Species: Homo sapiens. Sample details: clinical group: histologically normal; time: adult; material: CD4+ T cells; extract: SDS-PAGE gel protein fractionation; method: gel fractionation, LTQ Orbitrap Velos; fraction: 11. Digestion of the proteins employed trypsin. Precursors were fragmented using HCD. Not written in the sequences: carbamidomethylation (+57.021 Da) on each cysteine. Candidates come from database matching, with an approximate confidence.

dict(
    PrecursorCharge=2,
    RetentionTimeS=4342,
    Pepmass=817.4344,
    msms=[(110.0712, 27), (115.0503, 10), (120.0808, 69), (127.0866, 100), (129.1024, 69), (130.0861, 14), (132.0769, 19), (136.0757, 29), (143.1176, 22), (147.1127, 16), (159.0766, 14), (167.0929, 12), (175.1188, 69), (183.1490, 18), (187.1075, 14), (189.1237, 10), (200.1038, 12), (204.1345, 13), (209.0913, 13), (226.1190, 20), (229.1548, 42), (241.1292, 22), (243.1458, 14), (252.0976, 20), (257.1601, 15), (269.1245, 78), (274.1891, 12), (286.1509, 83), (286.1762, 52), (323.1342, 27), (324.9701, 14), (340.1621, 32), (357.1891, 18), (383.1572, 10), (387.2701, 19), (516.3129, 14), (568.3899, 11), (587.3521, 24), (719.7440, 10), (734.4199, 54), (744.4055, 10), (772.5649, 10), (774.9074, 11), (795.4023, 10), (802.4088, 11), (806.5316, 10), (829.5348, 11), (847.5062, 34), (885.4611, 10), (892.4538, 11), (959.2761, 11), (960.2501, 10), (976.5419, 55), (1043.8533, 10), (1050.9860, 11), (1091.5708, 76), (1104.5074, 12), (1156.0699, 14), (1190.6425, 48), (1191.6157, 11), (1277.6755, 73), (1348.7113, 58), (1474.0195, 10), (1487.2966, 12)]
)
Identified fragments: y1 +R (175.1188), y2 +V (274.1891), y3 +I (387.2701), y4 +E (516.3129), y5 +A (587.3521), y6 +F (734.4199), y7 +L (847.5062), y8 +E (976.5419), y9 +D (1091.5708), y10 +V (1190.6425), y11 +S (1277.6755), y12 +A (1348.7113), b2 +(carb)-NK (286.1509), b3 +A (357.1891), y2-NH3 (257.1601), b2-NH3 (269.1245), b3-NH3 (340.1621), int. AS (159.0766), int. SV (187.1075), imm. F (120.0808)
Proposed sequence: (carb)-NKASVDELFAEIVR
Probability correct: 99%
Modified residues: carbamylation on the N-terminus
Formula: C71H116N20O24
Mass error: +4.4 ppm
Bonds covered: 12 of 13
From protein: Ras-related protein Rap-2b (RAP2B, P61225)
Species: Homo sapiens
Order not fixed by the main ion series: N1-K2